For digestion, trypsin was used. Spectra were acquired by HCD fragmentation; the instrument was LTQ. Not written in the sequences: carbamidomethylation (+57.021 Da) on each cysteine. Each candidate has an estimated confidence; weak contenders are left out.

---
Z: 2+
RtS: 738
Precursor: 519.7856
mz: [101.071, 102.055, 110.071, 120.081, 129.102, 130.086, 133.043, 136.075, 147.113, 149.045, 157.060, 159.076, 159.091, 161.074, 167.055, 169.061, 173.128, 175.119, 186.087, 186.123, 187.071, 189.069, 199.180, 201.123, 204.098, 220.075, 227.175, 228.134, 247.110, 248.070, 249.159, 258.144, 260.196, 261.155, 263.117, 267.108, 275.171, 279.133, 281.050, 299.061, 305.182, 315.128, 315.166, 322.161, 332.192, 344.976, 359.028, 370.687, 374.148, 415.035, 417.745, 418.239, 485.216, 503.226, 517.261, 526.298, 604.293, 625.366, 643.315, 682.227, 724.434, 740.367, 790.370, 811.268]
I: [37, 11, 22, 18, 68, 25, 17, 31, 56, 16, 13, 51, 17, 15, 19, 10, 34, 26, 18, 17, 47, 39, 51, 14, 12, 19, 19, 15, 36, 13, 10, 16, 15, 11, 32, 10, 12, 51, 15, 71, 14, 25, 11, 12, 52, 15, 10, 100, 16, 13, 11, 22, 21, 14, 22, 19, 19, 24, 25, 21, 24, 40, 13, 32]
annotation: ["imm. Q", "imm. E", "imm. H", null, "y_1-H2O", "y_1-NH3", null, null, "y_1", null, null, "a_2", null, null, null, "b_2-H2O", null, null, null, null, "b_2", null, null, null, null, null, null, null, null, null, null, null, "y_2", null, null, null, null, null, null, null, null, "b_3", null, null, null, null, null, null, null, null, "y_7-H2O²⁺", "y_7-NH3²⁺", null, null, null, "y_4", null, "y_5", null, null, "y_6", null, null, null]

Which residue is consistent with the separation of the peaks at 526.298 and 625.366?
The spacing comes out at 99.068. That corresponds to valine (V), residue mass 99.068.

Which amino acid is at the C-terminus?
Lysine (K)

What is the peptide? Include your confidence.
DAQVVHELK - near certain, 99%